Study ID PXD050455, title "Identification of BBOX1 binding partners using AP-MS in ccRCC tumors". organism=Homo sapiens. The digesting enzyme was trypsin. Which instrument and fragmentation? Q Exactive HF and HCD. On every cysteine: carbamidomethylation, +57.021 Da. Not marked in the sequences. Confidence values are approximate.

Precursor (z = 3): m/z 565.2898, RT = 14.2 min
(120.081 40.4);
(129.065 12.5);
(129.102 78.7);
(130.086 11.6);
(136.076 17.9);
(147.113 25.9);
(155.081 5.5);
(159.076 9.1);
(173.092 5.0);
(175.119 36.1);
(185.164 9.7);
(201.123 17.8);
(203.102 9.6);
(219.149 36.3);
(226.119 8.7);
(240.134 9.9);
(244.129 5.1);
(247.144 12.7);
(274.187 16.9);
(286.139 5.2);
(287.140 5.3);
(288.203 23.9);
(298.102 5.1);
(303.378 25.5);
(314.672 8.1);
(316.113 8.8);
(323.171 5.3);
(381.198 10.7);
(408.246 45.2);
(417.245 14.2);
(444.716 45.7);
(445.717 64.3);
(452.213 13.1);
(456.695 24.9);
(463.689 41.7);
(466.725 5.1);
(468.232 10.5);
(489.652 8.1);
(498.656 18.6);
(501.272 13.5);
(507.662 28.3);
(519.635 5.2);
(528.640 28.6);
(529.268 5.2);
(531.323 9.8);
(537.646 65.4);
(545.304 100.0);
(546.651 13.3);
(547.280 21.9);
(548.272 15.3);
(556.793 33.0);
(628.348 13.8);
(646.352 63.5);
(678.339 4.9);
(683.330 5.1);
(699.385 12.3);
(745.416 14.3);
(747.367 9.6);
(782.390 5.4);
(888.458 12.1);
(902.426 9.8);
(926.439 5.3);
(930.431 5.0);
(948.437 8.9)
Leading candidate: no peptide assigned
Measured neutral mass: 1692.848 Da